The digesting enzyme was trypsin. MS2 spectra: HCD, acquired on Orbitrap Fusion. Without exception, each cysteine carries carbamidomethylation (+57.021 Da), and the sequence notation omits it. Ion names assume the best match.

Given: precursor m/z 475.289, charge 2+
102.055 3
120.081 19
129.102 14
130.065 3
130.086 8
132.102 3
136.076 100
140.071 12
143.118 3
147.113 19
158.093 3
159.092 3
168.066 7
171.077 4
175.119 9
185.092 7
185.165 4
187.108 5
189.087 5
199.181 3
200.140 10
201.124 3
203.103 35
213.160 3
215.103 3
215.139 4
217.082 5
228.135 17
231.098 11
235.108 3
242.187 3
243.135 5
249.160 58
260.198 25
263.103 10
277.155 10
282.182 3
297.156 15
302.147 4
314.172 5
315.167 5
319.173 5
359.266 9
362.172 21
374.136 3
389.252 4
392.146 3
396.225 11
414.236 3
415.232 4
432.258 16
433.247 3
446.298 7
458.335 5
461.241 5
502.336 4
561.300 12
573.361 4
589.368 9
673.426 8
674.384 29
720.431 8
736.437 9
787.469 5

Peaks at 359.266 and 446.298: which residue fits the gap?
The gap comes to 87.032. The residue that fits is serine (S), residue mass 87.032.

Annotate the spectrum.
y1-18 at 129.102 | y1-17 at 130.086 | Imm-Y at 136.076 | y1 at 147.113 | y4-17^2 at 215.139 | y2-18 at 242.187 | a2 at 249.160 | y2 at 260.198 | b2 at 277.155 | internal NIS-18 at 297.156 | internal NIS at 315.167 | y3 at 359.266 | internal NISV at 414.236 | y4 at 446.298 | y6 at 673.426

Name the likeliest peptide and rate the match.
YINISVIK
Reliability: confident

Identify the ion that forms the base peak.
Assignment for m/z 136.076: Imm-Y, i.e. the immonium ion of tyrosine.

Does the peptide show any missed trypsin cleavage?
Missed cleavages: none.

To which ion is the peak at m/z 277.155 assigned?
It is b2 at m/z 277.155: the first 2 residues (YI), charge 1+.